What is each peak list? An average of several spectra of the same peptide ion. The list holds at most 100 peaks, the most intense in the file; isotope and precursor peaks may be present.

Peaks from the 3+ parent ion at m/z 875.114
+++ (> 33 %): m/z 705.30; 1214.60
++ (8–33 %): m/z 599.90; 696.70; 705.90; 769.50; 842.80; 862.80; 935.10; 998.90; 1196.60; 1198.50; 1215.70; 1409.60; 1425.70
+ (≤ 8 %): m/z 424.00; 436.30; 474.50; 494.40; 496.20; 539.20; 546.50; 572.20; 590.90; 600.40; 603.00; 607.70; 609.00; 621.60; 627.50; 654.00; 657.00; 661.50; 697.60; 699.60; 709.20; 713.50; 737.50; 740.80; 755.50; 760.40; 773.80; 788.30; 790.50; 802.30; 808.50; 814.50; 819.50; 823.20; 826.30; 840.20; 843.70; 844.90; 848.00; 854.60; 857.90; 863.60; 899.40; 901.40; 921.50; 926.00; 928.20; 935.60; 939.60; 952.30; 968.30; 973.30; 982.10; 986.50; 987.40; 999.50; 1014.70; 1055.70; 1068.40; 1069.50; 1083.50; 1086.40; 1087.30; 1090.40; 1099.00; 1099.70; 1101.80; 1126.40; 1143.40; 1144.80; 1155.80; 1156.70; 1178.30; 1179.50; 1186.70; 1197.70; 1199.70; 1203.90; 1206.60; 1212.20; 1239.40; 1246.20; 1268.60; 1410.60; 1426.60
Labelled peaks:
mz,ion
599.90,y11^2+
696.70,y13-NH3^2+ or y13-H2O^2+
705.30,y13^2+
740.80,y14^2+
755.50,b7
769.50,y15^2+
842.80,y16^2+
899.40,y17^2+
921.50,b9-H2O
935.10,y18^2+
939.60,b9
986.50,y9
987.40,y9 isotope
998.90,y19^2+
1099.00,y21^2+
1196.60,b12-H2O
1197.70,b12-H2O isotope
1198.50,y11
1199.70,y11 isotope
1212.20,y23^2+
1214.60,b12
1215.70,b12 isotope
1409.60,y13
1410.60,y13 isotope
1425.70,b14
1426.60,b14 isotope
Match: TVLLSIQALM(ox)GAPNPDDPLDNDVAK
Match confidence: 0.99
Monoisotopic mass: 2622.3211 Da
Backbone bonds with an ion: 11 of 24
Source protein: Ubiquitin-conjugating enzyme E2 13 (ubc13, O13685)
Position in protein: 102-126

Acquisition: The specimen is from Schizosaccharomyces pombe. The experiment used CID for fragmentation. The fragment scans are low resolution (about ±0.5 m/z).